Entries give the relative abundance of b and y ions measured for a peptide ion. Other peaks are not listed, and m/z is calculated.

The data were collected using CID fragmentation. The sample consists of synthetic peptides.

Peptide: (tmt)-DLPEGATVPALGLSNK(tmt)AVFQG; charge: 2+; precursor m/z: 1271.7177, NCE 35
458.281 [12.0] <b2>;
555.334 [3.0] <b3>;
684.377 [17.0] <b4>;
741.398 [8.0] <b5>;
812.435 [16.0] <b6>;
878.530 [5.0] <y6>;
913.483 [38.0] <b7>;
992.573 [5.0] <y7>;
994.554 [40.0] <y18²⁺>;
1011.585 [13.0] <b16²⁺>;
1012.551 [60.0] <b8>;
1047.104 [20.0] <b17²⁺>;
1079.605 [12.0] <y8>;
1096.638 [24.0] <b18²⁺>;
1099.623 [1.0] <y20²⁺>;
1109.604 [2.0] <b9>;
1170.172 [9.0] <b19²⁺>;
1180.641 [25.0] <b10>;
1192.689 [5.0] <y9>;
1234.202 [5.0] <b20²⁺>;
1249.710 [9.0] <y10>;
1293.725 [9.0] <b11>;
1350.747 [3.0] <b12>;
1362.794 [10.0] <y11>;
1433.831 [3.0] <y12>;
1463.831 [5.0] <b13>;
1530.884 [100.0] <y13>;
1550.863 [2.0] <b14>;
1629.953 [11.0] <y14>;
1664.906 [2.0] <b15>;
1731.000 [9.0] <y15>;
1802.037 [2.0] <y16>;
1859.059 [8.0] <y17>

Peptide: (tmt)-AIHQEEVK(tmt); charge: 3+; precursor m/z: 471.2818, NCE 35
276.179 [12.0] <b3²⁺>;
301.207 [6.0] <b1>;
302.697 [4.0] <y3²⁺>;
340.208 [76.0] <b4²⁺>;
367.218 [1.0] <y4²⁺>;
376.276 [74.0] <y1>;
404.729 [100.0] <b5²⁺>;
414.291 [34.0] <b2>;
431.248 [14.0] <y5²⁺>;
475.344 [19.0] <y2>;
499.777 [6.0] <y6²⁺>;
518.785 [23.0] <b7²⁺>;
551.350 [100.0] <b3>;
556.319 [4.0] <y7²⁺>;
604.387 [53.0] <y3>;
679.409 [62.0] <b4>;
733.429 [41.0] <y4>;
861.488 [1.0] <y5>

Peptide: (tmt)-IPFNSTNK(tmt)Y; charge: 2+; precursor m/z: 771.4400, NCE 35
343.254 [32.0] <b1>;
539.339 [3.0] <y2>;
587.375 [1.0] <b3>;
600.317 [8.0] <y8²⁺>;
653.382 [4.0] <y3>;
680.903 [8.0] <b8²⁺>;
701.418 [2.0] <b4>;
754.430 [4.0] <y4>;
788.450 [1.0] <b5>;
841.462 [6.0] <y5>;
955.505 [6.0] <y6>;
1003.541 [1.0] <b7>;
1102.573 [2.0] <y7>;
1199.626 [100.0] <y8>

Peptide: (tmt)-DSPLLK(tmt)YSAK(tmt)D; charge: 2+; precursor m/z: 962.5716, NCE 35
345.197 [6.0] <b1>;
432.229 [4.0] <b2>;
491.303 [3.0] <y2>;
556.858 [1.0] <b6²⁺>;
562.340 [3.0] <y3>;
585.350 [2.0] <y6²⁺>;
641.892 [2.0] <y7²⁺>;
642.366 [7.0] <b4>;
649.372 [7.0] <y4>;
681.905 [2.0] <b8²⁺>;
698.434 [3.0] <y8²⁺>;
717.424 [3.0] <b9²⁺>;
746.961 [10.0] <y9²⁺>;
755.450 [4.0] <b5>;
790.477 [100.0] <y10²⁺>;
812.435 [15.0] <y5>;
896.053 [39.0] <b10²⁺>;
1112.708 [8.0] <b6>;
1169.693 [8.0] <y6>;
1275.771 [4.0] <b7>;
1282.777 [3.0] <y7>;
1362.803 [1.0] <b8>;
1433.840 [2.0] <b9>;
1492.914 [4.0] <y9>;
1579.946 [4.0] <y10>

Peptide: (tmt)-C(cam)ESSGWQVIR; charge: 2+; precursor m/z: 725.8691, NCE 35
288.203 [6.0] <y2>;
387.271 [7.0] <y3>;
390.201 [33.0] <b1>;
515.330 [10.0] <y4>;
519.243 [64.0] <b2>;
606.275 [25.0] <b3>;
693.307 [52.0] <b4>;
701.409 [13.0] <y5>;
750.329 [77.0] <b5>;
758.431 [23.0] <y6>;
845.463 [29.0] <y7>;
932.495 [100.0] <y8>;
936.408 [42.0] <b6>;
1061.537 [50.0] <y9>;
1064.467 [73.0] <b7>;
1163.535 [66.0] <b8>;
1276.619 [51.0] <b9>

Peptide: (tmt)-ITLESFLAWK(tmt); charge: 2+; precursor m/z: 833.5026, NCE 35
343.254 [63.1] <b1>;
376.276 [73.7] <y1>;
444.302 [26.3] <b2>;
490.792 [10.5] <y6²⁺>;
555.313 [7.9] <y7²⁺>;
557.386 [34.2] <b3>;
562.355 [100.0] <y2>;
611.855 [7.9] <y8²⁺>;
633.392 [81.6] <y3>;
686.429 [97.4] <b4>;
746.476 [76.3] <y4>;
773.461 [39.5] <b5>;
893.545 [36.8] <y5>;
920.529 [34.2] <b6>;
980.577 [92.1] <y6>;
1033.613 [68.4] <b7>;
1104.650 [89.5] <b8>;
1109.619 [50.0] <y7>;
1222.703 [23.7] <y8>;
1290.729 [21.1] <b9>;
1323.751 [73.7] <y9>

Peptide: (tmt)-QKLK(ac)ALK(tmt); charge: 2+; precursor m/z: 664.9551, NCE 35
376.276 [100.0] <y1>;
486.324 [19.0] <b2>;
489.360 [58.0] <y2>;
560.397 [76.0] <y3>;
599.408 [12.0] <b3>;
730.502 [60.0] <y4>;
769.513 [27.0] <b4>;
840.550 [19.0] <b5>;
843.586 [37.0] <y5>;
953.635 [21.0] <b6>;
971.681 [4.0] <y6>

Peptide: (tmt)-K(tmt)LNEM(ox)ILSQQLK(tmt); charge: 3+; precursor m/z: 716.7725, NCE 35
376.276 [57.1] <y1>;
472.302 [42.8] <b4²⁺>;
489.360 [64.3] <y2>;
545.820 [64.3] <b5²⁺>;
602.362 [57.1] <b6²⁺>;
603.360 [35.7] <y8²⁺>;
617.418 [50.0] <y3>;
658.904 [85.7] <b7²⁺>;
702.420 [28.6] <b8²⁺>;
745.477 [42.8] <y4>;
766.450 [35.7] <b9²⁺>;
814.555 [7.1] <b3>;
830.479 [71.4] <b10²⁺>;
832.509 [100.0] <y5>;
887.021 [28.6] <b11²⁺>;
945.593 [35.7] <y6>

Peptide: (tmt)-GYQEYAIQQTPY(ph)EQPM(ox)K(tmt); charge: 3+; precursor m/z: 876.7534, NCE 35
310.686 [3.0] <y3²⁺>;
374.715 [1.0] <y4²⁺>;
376.276 [8.0] <y1>;
523.311 [2.0] <y2>;
578.314 [2.0] <b3>;
609.277 [84.0] <y7²⁺>;
620.364 [36.0] <y3>;
659.801 [24.0] <y8²⁺>;
707.356 [15.0] <b4>;
723.831 [5.0] <y9²⁺>;
748.422 [7.0] <y4>;
787.860 [10.0] <y10²⁺>;
844.402 [100.0] <y11²⁺>;
870.419 [1.0] <b5>;
941.457 [12.0] <b6>;
961.452 [1.0] <y13²⁺>;
1025.973 [2.0] <y14²⁺>;
1054.541 [27.0] <b7>;
1120.495 [3.0] <y6>;
1182.599 [18.0] <b8>;
1217.547 [40.0] <y7>;
1310.658 [15.0] <b9>;
1318.595 [4.0] <y8>;
1411.706 [42.0] <b10>

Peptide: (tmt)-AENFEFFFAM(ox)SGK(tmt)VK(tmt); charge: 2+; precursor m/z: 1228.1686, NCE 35
376.276 [26.0] <y1>;
430.250 [18.0] <b2>;
475.344 [23.0] <y2>;
544.293 [15.0] <b3>;
597.868 [3.0] <y7²⁺>;
671.402 [2.0] <y8²⁺>;
691.361 [25.0] <b4>;
744.936 [4.0] <y9²⁺>;
818.470 [11.0] <y10²⁺>;
820.404 [80.0] <b5>;
832.602 [17.0] <y3>;
882.992 [3.0] <y11²⁺>;
889.624 [38.0] <y4>;
956.526 [7.0] <y12²⁺>;
967.472 [70.0] <b6>;
976.656 [60.0] <y5>;
991.000 [32.0] <b13²⁺>;
1013.547 [29.0] <y13²⁺>;
1040.534 [24.0] <b14²⁺>;
1078.069 [22.0] <y14²⁺>;
1114.541 [100.0] <b7>;
1123.691 [33.0] <y6>;
1194.728 [45.0] <y7>;
1261.609 [70.0] <b8>;
1332.646 [65.0] <b9>;
1341.797 [46.0] <y8>;
1479.682 [20.0] <b10>;
1488.865 [44.0] <y9>;
1566.714 [16.0] <b11>;
1623.735 [5.0] <b12>;
1635.933 [58.0] <y10>;
1764.976 [15.0] <y11>;
1912.044 [9.0] <y12>;
1980.993 [17.0] <b13>

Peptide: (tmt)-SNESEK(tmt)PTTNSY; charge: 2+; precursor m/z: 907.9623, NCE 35
317.202 [3.0] <b1>;
431.245 [4.0] <b2>;
484.204 [3.0] <y4>;
560.288 [25.0] <b3>;
567.314 [49.0] <b6²⁺>;
615.840 [8.0] <b7²⁺>;
647.320 [6.0] <b4>;
666.364 [23.0] <b8²⁺>;
682.304 [59.0] <y6>;
716.888 [24.0] <b9²⁺>;
749.865 [2.0] <y11²⁺>;
773.909 [100.0] <b10²⁺>;
776.362 [64.0] <b5>;
817.425 [80.0] <b11²⁺>;
1039.562 [57.0] <y7>;
1133.620 [84.0] <b6>;
1168.605 [2.0] <y8>;
1255.637 [19.0] <y9>;
1384.679 [3.0] <y10>;
1498.722 [4.0] <y11>